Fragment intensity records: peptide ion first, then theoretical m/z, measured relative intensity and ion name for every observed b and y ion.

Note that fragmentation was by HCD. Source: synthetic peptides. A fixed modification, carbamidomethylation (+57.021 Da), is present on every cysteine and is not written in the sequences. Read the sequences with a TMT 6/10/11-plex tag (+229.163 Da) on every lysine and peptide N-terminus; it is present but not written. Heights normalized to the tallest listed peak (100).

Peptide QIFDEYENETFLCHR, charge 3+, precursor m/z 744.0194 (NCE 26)
120.081 8% (imm(F)), 175.119 14% (y1), 312.178 16% (y2)
358.229 7% (b1), 366.684 7% (y5^2), 417.208 17% (y6^2)
471.313 20% (b2), 472.209 33% (y3), 481.729 5% (y7^2)
538.751 17% (y8^2), 585.293 35% (y4), 603.272 11% (y9^2)
618.381 17% (b3), 684.804 7% (y10^2), 732.361 54% (y5)
733.408 40% (b4), 749.325 4% (y11^2), 833.409 59% (y6)
862.451 100% (b5), 962.451 22% (y7), 1025.514 44% (b6)
1028.470 3% (b14^2), 1076.494 33% (y8), 1154.557 34% (b7)
1205.537 14% (y9), 1268.600 9% (b8), 1397.642 7% (b9)
1498.690 3% (b10)

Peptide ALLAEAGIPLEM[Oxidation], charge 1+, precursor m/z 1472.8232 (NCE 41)
166.053 5% (y1), 295.096 3% (y2), 301.207 79% (b1)
408.180 2% (y3), 414.291 100% (b2), 505.233 4% (y4)
527.375 75% (b3), 598.413 49% (b4), 727.455 54% (b5)
798.492 24% (b6), 855.514 24% (b7), 968.598 2% (b8)

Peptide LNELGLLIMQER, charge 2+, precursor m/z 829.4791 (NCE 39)
175.119 100% (y1), 304.162 12% (y2), 343.254 69% (b1)
432.220 11% (y3), 457.297 30% (b2), 563.261 16% (y4)
586.340 54% (b3), 676.345 10% (y5), 699.424 20% (b4)
756.445 41% (b5), 789.429 9% (y6), 869.529 51% (b6)
902.513 4% (y7), 959.534 21% (y8), 982.613 39% (b7)
1072.618 19% (y9), 1095.698 16% (b8), 1201.661 7% (y10)
1226.738 4% (b9), 1315.704 19% (y11), 1354.797 1% (b10)
1483.839 4% (b11)

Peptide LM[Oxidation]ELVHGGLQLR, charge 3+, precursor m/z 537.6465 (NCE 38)
175.119 13% (y1), 288.203 2% (y2), 343.254 7% (b1)
390.727 83% (y7^2), 416.262 3% (y3), 440.262 4% (y8^2)
484.775 3% (b6^2), 490.290 8% (b2), 496.804 2% (y9^2)
513.286 3% (b7^2), 529.346 3% (y4), 541.797 4% (b8^2)
586.367 18% (y5), 598.339 2% (b9^2), 619.332 35% (b3)
643.389 100% (y6), 662.368 2% (b10^2), 732.416 25% (b4)
780.448 41% (y7), 831.485 16% (b5), 879.516 6% (y8)

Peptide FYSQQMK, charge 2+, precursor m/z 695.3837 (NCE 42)
376.276 66% (y1), 377.239 100% (b1), 507.316 44% (y2)
540.302 41% (b2), 627.334 28% (b3), 635.375 23% (y3)
755.393 26% (b4), 763.433 10% (y4), 850.465 20% (y5)
883.451 24% (b5), 1013.529 14% (y6), 1014.492 6% (b6)

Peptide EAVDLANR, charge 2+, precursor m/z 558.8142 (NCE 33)
175.119 29% (y1), 289.162 2% (y2), 359.213 13% (b1)
360.199 2% (y3), 430.250 11% (b2), 473.283 81% (y4)
529.318 10% (b3), 588.310 5% (y5), 644.345 100% (b4)
687.378 4% (y6), 757.429 25% (b5), 758.416 20% (y7)
828.466 21% (b6), 942.509 13% (b7)

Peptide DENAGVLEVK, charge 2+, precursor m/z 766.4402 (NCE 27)
345.197 54% (b1), 376.276 100% (y1), 474.240 57% (b2)
475.344 86% (y2), 588.283 35% (b3), 604.387 37% (y3)
659.320 38% (b4), 716.341 28% (b5), 717.471 70% (y4)
815.410 61% (b6), 816.539 11% (y5), 873.561 34% (y6)
928.494 28% (b7), 944.598 19% (y7), 1057.536 43% (b8)
1156.605 26% (b9), 1187.683 15% (y9)

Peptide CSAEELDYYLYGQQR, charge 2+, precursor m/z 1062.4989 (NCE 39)
175.119 51% (y1), 303.178 14% (y2), 390.201 68% (b1)
431.236 6% (y3), 477.233 40% (b2), 488.258 32% (y4)
548.270 36% (b3), 651.321 26% (y5), 677.313 60% (b4)
764.405 18% (y6), 806.355 63% (b5), 919.439 19% (b6)
927.468 19% (y7), 1034.466 100% (b7), 1090.532 90% (y8)
1197.530 27% (b8), 1205.559 12% (y9), 1318.643 13% (y10)
1360.593 14% (b9), 1447.685 6% (y11), 1473.677 4% (b10)

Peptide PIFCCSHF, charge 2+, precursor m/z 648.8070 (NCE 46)
303.145 24% (y2), 327.223 6% (b1), 390.177 3% (y3)
440.307 100% (b2), 550.208 2% (y4), 587.375 51% (b3)
710.238 2% (y5), 747.406 17% (b4), 907.437 5% (b5)
994.469 1% (b6)

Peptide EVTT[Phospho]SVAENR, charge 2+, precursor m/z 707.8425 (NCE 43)
175.119 75% (y1), 289.162 85% (y2), 359.213 100% (b1)
418.204 8% (y3), 458.281 41% (b2), 489.242 15% (y4)
559.329 13% (b3), 588.310 7% (y5), 675.342 19% (y6)

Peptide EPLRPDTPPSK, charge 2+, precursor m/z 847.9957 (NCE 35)
359.213 40% (b1), 376.276 15% (y1), 456.266 3% (b2)
463.308 3% (y2), 469.269 10% (b6^2), 560.361 18% (y3)
568.319 2% (b8^2), 569.350 5% (b3), 616.845 2% (b9^2)
657.413 59% (y4), 668.893 44% (y10^2), 725.451 17% (b4)
758.461 59% (y5), 937.530 100% (b6), 970.541 20% (y7)
1038.578 11% (b7), 1336.779 6% (y10)

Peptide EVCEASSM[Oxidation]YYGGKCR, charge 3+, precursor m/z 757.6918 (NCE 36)
175.119 100% (y1), 335.150 11% (y2), 346.707 9% (y3^2)
359.213 100% (b1), 375.218 17% (y4^2), 403.729 29% (y5^2)
458.281 54% (b2), 485.261 29% (y6^2), 566.792 31% (y7^2)
618.312 34% (b3), 727.342 43% (y10^2), 747.354 89% (b4)
762.860 14% (y11^2), 806.450 74% (y5), 818.392 66% (b5)
905.424 46% (b6), 956.931 11% (y14^2), 969.514 43% (y6)
992.456 37% (b7), 1048.978 34% (b14^2), 1132.577 31% (y7)

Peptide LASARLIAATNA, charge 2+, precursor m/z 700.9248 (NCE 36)
204.098 33% (y2), 305.146 19% (y3), 343.254 64% (b1)
376.183 4% (y4), 414.291 29% (b2), 421.276 14% (b6^2)
447.220 3% (y5), 477.819 24% (b7^2), 501.323 12% (b3)
513.337 36% (b8^2), 548.856 44% (b9^2), 572.361 10% (b4)
599.379 50% (b10^2), 656.401 100% (b11^2), 728.462 6% (b5)
829.489 5% (y8), 900.526 8% (y9), 954.630 8% (b7)
987.558 23% (y10), 1025.667 10% (b8), 1058.595 56% (y11)
1096.704 14% (b9), 1197.752 9% (b10)